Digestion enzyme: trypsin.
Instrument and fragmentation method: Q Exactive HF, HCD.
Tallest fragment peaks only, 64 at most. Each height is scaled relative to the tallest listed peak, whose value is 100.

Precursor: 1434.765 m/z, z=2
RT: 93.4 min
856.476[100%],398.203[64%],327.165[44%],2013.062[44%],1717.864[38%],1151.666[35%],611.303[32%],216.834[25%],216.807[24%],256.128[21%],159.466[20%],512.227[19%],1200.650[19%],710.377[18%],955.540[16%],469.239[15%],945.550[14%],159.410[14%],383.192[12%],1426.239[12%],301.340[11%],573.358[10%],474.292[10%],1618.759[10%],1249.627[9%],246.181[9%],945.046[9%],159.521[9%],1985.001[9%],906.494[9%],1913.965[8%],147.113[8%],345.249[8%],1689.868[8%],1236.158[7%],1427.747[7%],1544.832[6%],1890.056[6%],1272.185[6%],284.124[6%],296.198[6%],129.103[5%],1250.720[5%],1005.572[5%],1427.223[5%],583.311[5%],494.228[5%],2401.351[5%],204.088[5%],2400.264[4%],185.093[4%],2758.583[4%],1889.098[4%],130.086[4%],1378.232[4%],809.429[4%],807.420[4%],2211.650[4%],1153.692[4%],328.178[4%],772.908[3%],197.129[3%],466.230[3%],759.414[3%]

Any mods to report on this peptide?
Yes, it carries acetylation on the N-terminus.

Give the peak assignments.
- 147.113: y1 +K
- 246.181: y2 +V
- 345.249: y3 +V
- 474.292: y4 +E
- 573.358: y5 +V
- 759.414: y7 +GE
- 856.476: y8 +P
- 955.540: y9 +V
- 1151.666: y11 +PV
- 1250.720: y12 +V
- 1889.098: y19
- 945.046: y19^2
- 2400.264: y26
- 1200.650: y26^2
- 1236.158: y27^2 +A
- 1378.232: y31^2
- 185.093: b2 +(+42.01)-AA
- 256.128: b3 +A
- 327.165: b4 +A
- 398.203: b5 +A
- 469.239: b6 +A
- 1717.864: b21
- 1913.965: b23 +PV
- 2013.062: b24 +V
- 129.103: y1-H2O
- 130.086: y1-NH3
- 1689.868: a21
- 1426.239: parent-NH3^2
- 197.129: int. VP
- 284.124: int. GEP
- 296.198: int. VVP
- 383.192: int. VPGE
- 611.303: int. PGEVEV
- 945.550: y19^2 13C

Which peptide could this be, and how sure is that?
1. (+42.01)-AAAAAAPGGGGGEPRGTAGVVPVVPGEVEVVK (prob. 0.99)

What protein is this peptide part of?
Mitogen-activated protein kinase 3 (Mapk3, Q63844), residues 2 to 33.